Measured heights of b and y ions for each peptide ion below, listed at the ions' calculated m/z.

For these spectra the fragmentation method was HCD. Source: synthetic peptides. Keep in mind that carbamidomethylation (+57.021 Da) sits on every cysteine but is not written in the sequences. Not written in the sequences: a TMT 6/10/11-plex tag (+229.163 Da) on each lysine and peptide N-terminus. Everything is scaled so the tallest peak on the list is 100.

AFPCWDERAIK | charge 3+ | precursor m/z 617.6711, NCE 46
	1403.73 5.0 = y9
	1306.68 3.0 = y8
	1146.65 2.0 = y7
	1135.51 4.0 = b7
	1006.47 13.0 = b6
	960.57 3.0 = y6
	891.44 3.0 = b5
	845.54 8.0 = y5
	775.90 3.0 = y10^2
	716.50 3.0 = y4
	705.36 23.0 = b4
	702.37 8.0 = y9^2
	573.83 2.0 = y7^2
	560.40 43.0 = y3
	545.33 6.0 = b3
	489.36 29.0 = y2
	448.28 100.0 = b2
	423.27 45.0 = y5^2
	376.28 63.0 = y1
	358.75 12.0 = y4^2
	301.21 99.0 = b1

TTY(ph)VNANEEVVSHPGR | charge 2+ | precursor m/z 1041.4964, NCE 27
	1753.80 26.0 = b13
	1529.71 16.0 = b11
	1430.64 13.0 = b10
	1331.57 15.0 = b9
	1308.63 20.0 = y12
	1202.53 15.0 = b8
	1194.59 12.0 = y11
	959.44 11.0 = b6
	954.44 13.0 = b15^2
	888.41 13.0 = b5
	880.46 18.0 = y8
	774.36 12.0 = b4
	751.42 21.0 = y7
	675.30 17.0 = b3
	652.35 32.0 = y6
	553.28 50.0 = y5
	466.25 39.0 = y4
	432.27 10.0 = b2
	331.22 17.0 = b1
	329.19 100.0 = y3
	175.12 11.0 = y1

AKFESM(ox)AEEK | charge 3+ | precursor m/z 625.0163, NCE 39
	1497.77 3.0 = b9
	1021.61 4.0 = b5
	939.47 3.0 = y6
	934.58 6.0 = b4
	805.53 3.0 = b3
	786.92 2.0 = y9^2
	749.39 5.0 = b9^2
	705.40 36.0 = y4
	684.87 4.0 = b8^2
	658.47 6.0 = b2
	634.36 29.0 = y3
	620.34 22.0 = b7^2
	584.83 10.0 = b6^2
	511.31 61.0 = b5^2
	505.32 50.0 = y2
	467.79 100.0 = b4^2
	403.27 24.0 = b3^2
	376.28 56.0 = y1
	329.74 24.0 = b2^2
	301.21 19.0 = b1

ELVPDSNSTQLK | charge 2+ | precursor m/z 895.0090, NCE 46
	1218.65 1.0 = y9
	1006.57 1.0 = y7
	805.50 2.0 = y5
	783.45 3.0 = b5
	718.47 2.0 = y4
	617.42 2.0 = y3
	571.37 15.0 = b3
	489.36 8.0 = y2
	472.30 51.0 = b2
	376.28 14.0 = y1
	359.21 100.0 = b1

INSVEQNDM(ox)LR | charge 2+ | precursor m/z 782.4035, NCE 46
	1129.57 6.0 = b8
	1014.54 4.0 = b7
	900.50 11.0 = b6
	772.44 39.0 = b5
	643.40 40.0 = b4
	544.33 86.0 = b3
	457.30 54.0 = b2
	435.24 3.0 = y3
	343.25 49.0 = b1
	288.20 32.0 = y2
	175.12 100.0 = y1

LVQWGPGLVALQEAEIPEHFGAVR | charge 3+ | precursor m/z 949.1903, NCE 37
	1666.85 5.0 = y15
	1595.82 5.0 = y14
	1491.89 1.0 = b12
	1482.73 11.0 = y13
	1363.83 8.0 = b11
	1354.68 17.0 = y12
	1250.75 20.0 = b10
	1225.63 22.0 = y11
	1179.71 20.0 = b9
	1154.60 16.0 = y10
	1080.64 31.0 = b8
	1025.55 19.0 = y9
	967.56 45.0 = b7
	912.47 100.0 = y8
	815.42 5.0 = y7
	813.48 47.0 = b5
	756.46 29.0 = b4
	686.37 22.0 = y6
	570.38 40.0 = b3
	549.31 12.0 = y5
	513.28 4.0 = y9^2
	456.74 15.0 = y8^2
	442.32 15.0 = b2
	408.21 1.0 = y7^2
	402.25 10.0 = y4
	345.22 1.0 = y3
	343.69 7.0 = y6^2
	343.25 9.0 = b1
	274.19 2.0 = y2
	175.12 8.0 = y1

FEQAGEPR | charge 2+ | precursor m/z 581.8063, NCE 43
	891.44 4.0 = b6
	786.37 3.0 = y7
	762.40 18.0 = b5
	705.38 16.0 = b4
	657.33 7.0 = y6
	634.34 37.0 = b3
	529.27 5.0 = y5
	506.28 41.0 = b2
	458.24 3.0 = y4
	377.24 26.0 = b1
	272.17 100.0 = y2
	175.12 77.0 = y1

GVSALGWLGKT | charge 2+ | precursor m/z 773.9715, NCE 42
	1260.75 2.0 = y10
	1161.68 11.0 = y9
	1074.65 8.0 = y8
	1070.62 12.0 = b9
	1013.60 22.0 = b8
	1003.61 13.0 = y7
	900.51 43.0 = b7
	890.53 37.0 = y6
	833.51 14.0 = y5
	714.43 100.0 = b6
	657.41 62.0 = b5
	647.43 40.0 = y4
	544.33 96.0 = b4
	534.34 56.0 = y3
	477.32 15.0 = y2
	473.29 71.0 = b3
	386.26 44.0 = b2
	287.19 51.0 = b1

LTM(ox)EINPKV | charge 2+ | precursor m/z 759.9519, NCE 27
	1176.65 23.0 = y8
	1075.60 9.0 = y7
	947.51 43.0 = b6
	928.57 12.0 = y6
	833.46 31.0 = b5
	799.52 31.0 = y5
	720.38 27.0 = b4
	701.41 100.0 = b8^2
	686.44 56.0 = y4
	591.34 9.0 = b3
	572.40 98.0 = y3
	475.34 6.0 = y2
	444.30 28.0 = b2
	343.25 78.0 = b1